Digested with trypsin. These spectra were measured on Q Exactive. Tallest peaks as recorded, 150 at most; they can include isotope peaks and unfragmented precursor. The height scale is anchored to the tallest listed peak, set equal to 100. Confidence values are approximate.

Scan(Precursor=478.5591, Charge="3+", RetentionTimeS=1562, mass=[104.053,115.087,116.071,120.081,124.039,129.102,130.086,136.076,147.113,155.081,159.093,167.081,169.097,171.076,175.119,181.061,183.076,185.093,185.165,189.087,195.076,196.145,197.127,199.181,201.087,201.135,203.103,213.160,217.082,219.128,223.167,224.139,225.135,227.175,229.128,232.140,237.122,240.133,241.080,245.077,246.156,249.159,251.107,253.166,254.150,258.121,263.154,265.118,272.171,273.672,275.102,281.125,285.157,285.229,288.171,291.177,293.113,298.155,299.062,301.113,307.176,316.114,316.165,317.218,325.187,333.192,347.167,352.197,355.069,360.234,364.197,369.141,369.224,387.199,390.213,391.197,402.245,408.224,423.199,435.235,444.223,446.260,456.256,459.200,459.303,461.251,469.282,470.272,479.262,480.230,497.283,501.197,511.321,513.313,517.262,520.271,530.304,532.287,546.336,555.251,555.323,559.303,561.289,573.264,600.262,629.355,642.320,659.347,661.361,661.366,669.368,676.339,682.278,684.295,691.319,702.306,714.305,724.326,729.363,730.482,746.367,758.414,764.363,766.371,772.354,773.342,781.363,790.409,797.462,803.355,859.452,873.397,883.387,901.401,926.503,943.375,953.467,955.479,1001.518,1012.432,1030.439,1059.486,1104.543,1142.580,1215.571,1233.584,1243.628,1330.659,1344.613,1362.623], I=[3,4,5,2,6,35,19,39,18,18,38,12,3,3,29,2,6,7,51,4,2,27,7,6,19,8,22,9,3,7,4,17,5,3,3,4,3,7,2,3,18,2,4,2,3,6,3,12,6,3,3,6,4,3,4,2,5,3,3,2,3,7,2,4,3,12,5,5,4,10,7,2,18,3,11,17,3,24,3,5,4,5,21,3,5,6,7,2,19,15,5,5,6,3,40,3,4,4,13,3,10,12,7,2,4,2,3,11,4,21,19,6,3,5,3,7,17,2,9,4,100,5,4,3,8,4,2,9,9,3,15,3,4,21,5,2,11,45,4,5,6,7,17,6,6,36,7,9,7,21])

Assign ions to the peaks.
147.113 is y(1) +K, 333.192 is y(2) +W, 461.251 is y(3) +Q, 532.287 is y(4) +A, 1104.543 is y(9), 1233.584 is y(10) +E, 1362.623 is y(11) +E, 201.087 is b(2) +AE, 773.342 is b(7), 129.102 is y(1)-H2O, 130.086 is y(1)-NH3, 316.165 is y(2)-NH3, 444.223 is y(3)-NH3, 772.354 is y(6)-H2O, 1215.571 is y(10)-H2O, 1344.613 is y(11)-H2O, 183.076 is b(2)-H2O, 159.093 is imm W

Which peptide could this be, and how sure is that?
AEETRGEEAQWK - confident
Probable co-eluting peptide: VSTSEEKNVSPPR, charge 3, m/z 477.25; its peaks: 175.119 is y(1), 272.171 is y(2), 369.224 is y(3), 456.256 is y(4), 555.323 is y(5), 669.368 is y(6), 797.462 is y(7), 926.503 is y(8), 1142.580 is y(10), 1243.628 is y(11), 1330.659 is y(12)